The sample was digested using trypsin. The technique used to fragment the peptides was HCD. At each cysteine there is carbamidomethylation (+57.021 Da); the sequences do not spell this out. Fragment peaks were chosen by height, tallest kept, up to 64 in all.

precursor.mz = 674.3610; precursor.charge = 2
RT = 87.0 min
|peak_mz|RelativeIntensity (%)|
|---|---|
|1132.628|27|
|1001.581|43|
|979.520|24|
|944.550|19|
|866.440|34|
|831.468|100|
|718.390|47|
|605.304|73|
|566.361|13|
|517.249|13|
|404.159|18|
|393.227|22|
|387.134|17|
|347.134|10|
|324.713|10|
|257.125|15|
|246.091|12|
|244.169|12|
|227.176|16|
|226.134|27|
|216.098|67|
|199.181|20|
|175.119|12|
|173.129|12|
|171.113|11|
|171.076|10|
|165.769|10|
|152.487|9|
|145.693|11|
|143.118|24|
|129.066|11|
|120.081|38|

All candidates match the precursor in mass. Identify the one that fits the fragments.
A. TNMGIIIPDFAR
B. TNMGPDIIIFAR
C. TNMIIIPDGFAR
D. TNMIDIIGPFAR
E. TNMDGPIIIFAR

The answer is A. Matching the b and y ions to the spectrum gives 12 for A, 8 for B, 6 for C, 6 for D and 6 for E.

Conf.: 99%
Matched peaks:
175.119,y_1
393.227,y_3
605.304,y_5
718.390,y_6
831.468,y_7
944.550,y_8
1001.581,y_9
1132.628,y_10
216.098,b_2
347.134,b_3
404.159,b_4
517.249,b_5
387.134,b_4-NH3
143.118,GI-CO internal
171.113,GI internal
199.181,II-CO internal
227.176,II internal
246.091,NM internal
120.081,immonium F